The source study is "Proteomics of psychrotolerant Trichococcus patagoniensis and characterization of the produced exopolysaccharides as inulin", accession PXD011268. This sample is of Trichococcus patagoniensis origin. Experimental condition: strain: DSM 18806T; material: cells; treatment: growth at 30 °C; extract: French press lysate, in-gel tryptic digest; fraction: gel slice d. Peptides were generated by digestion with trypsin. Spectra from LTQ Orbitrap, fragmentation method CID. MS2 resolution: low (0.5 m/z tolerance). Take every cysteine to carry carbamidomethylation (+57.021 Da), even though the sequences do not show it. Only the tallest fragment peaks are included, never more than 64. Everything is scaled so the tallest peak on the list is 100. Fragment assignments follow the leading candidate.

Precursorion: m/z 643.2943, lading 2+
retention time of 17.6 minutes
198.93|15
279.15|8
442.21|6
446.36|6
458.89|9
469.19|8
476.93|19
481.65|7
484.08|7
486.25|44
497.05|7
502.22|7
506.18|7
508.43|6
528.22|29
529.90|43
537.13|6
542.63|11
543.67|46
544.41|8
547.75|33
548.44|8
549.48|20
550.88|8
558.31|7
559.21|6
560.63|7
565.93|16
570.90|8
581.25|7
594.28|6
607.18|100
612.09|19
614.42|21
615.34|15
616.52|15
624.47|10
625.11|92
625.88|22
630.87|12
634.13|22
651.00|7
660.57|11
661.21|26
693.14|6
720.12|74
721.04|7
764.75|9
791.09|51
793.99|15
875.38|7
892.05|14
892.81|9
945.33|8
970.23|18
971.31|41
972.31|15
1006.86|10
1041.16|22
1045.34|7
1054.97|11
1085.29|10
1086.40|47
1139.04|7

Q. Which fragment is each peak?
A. 607.18 (y5); 720.12 (y6 +L); 791.09 (y7 +A); 892.05 (y8 +T); 528.22 (y9++ +Y); 565.93 (b5); 793.99 (b7 +LD); 476.93 (b4-H2O); 661.21 (b6-H2O); 634.13 (precursor-H2O++); 721.04 (y6 isotope)

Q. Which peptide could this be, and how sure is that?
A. ETYTALDNCAK
Match probability: 99%

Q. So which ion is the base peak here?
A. Identity of m/z 607.18: y5 - the last 5 residues (DNCAK), charge 1+.

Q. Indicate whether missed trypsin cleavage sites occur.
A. None were missed.